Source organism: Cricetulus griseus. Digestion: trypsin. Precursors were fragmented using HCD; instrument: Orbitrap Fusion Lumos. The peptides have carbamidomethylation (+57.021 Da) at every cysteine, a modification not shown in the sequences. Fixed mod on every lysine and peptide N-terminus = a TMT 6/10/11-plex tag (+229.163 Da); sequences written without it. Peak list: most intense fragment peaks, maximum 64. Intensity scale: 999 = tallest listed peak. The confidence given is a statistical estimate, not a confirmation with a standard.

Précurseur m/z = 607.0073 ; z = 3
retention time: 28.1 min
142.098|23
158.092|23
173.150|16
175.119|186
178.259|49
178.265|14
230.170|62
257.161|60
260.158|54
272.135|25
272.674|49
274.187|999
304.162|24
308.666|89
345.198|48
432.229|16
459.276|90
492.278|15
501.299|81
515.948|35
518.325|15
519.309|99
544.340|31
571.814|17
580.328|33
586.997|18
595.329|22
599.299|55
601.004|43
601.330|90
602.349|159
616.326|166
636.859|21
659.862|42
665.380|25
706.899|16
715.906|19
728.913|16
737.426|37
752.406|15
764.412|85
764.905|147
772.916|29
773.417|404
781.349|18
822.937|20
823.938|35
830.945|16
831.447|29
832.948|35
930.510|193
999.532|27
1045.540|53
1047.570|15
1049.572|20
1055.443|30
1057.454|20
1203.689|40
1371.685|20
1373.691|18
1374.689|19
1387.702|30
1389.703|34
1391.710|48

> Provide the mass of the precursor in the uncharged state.
Using (m/z − 1.00728) × 3, the mass is 1818.000 Da.

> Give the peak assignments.
* 175.119 = y1 +R
* 274.187 = y2 +V
* 1203.689 = y9
* 602.349 = y9^2+
* 659.862 = y10^2+ +N(+0.98)
* 492.278 = y11^3+ +R
* 345.198 = b1 +D
* 501.299 = b2 +R
* 616.326 = b3 +N(+0.98)
* 308.666 = b3^2+
* 580.328 = b6^2+ +GKE
* 665.380 = b8^2+ +VA
* 715.906 = b9^2+ +T
* 773.417 = b10^2+ +D
* 158.092 = y1-17
* 257.161 = y2-17
* 728.913 = y11-18^2+
* 599.299 = b3-17
* 571.814 = b6-17^2+
* 706.899 = b9-18^2+
* 764.412 = b10-18^2+
* 764.905 = b10-17^2+
* 601.004 = prec-18^3+
* 601.330 = prec-17^3+
* 272.135 = internal RN(+0.98)
* 230.170 = intact tag

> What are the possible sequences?
DRN(+0.98)GKEVATDVR - secure